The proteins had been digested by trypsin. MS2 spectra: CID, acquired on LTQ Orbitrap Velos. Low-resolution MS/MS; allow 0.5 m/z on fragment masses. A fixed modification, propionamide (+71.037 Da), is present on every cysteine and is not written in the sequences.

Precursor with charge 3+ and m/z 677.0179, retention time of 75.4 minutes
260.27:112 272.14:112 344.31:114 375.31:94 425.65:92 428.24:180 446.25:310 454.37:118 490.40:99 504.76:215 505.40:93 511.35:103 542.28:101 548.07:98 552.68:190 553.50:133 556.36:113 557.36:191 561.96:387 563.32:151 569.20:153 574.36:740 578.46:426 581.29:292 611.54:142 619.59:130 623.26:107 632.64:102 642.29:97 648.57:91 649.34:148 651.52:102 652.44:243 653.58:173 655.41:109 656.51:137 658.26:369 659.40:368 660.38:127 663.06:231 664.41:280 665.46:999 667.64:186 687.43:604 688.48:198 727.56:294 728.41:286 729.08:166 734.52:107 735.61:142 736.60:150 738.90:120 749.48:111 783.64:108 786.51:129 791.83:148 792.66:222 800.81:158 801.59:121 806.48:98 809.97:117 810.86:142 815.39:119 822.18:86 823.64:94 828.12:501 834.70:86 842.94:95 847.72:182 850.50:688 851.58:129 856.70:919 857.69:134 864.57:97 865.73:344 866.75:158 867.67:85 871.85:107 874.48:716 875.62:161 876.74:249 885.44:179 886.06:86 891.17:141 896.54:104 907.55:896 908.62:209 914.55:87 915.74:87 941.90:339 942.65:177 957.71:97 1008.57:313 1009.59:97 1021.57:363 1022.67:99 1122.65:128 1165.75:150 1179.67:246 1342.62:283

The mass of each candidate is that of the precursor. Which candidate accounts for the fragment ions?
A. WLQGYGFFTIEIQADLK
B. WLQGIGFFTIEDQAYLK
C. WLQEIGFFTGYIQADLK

Best fit: C

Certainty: confident
Matched peaks: 907.55 y8 | 574.36 y5 | 874.48 b7 | 850.50 y7 | 687.43 y6 | 828.12 b14++ | 578.46 y10++ | 561.96 b9++ | 1021.57 b8 | 865.73 y15++ | 941.90 b16++ | 1008.57 y9 | 446.25 y4 | 1342.62 b11 | 1179.67 b10 | 792.66 b13++ or y14-H2O++ | 504.76 y9++ | 908.62 y8 isotope | 688.48 y6 isotope | 557.36 b4 or y5-NH3 | 428.24 b3 | 885.44 b15++ | 875.62 b7 isotope | 851.58 y7 isotope | 1122.65 b9 | 454.37 y8++ | 556.36 y5-H2O | 260.27 y2 | 511.35 b8++ | 1022.67 b8 isotope | 1009.59 y9 isotope | 375.31 y3